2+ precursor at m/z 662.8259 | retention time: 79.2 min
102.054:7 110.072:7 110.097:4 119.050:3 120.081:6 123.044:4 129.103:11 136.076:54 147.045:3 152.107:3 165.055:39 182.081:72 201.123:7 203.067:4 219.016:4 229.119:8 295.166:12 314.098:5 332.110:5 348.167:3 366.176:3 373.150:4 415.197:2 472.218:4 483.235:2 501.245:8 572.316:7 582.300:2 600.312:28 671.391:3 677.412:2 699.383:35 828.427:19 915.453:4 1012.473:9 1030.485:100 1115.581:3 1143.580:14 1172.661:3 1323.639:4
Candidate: KGWEVVESDLY
Certainty: 99%
Chemical formula: C61H89N13O20
Calculated mass: 1323.6347 Da
Intensity explained: 81%
Bond coverage: 7 of 10
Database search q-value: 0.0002
Source protein: NAD(P)H dehydrogenase [quinone] 1 (NQO1, P15559)
Protein positions: 33-43
Protein's organism: Homo sapiens
Neutral mass: 1323.637 Da
Peak identities:
immonium E 102.05
immonium Y 136.08
y1 182.08
internal EV-CO 201.12
internal SD 203.07
internal EV 229.12
y2 295.17
internal ESD-H2O 314.10
internal ESD 332.11
internal GWE 373.15
internal WEV 415.20
internal GWEV 472.22
b4-H2O 483.24
b4 501.25
a5 572.32
b5-H2O 582.30
b5 600.31
a6 671.39
b6 699.38
b7 828.43
b8 915.45
b9-H2O 1012.47
b9 1030.49
a10 1115.58
b10 1143.58

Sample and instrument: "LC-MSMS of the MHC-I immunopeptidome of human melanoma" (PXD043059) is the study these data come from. This one is from Homo sapiens. The sample: extract: MHC class I immunoprecipitated peptides. Which protease was used? None; the peptides were measured undigested. MS used: orbitrap.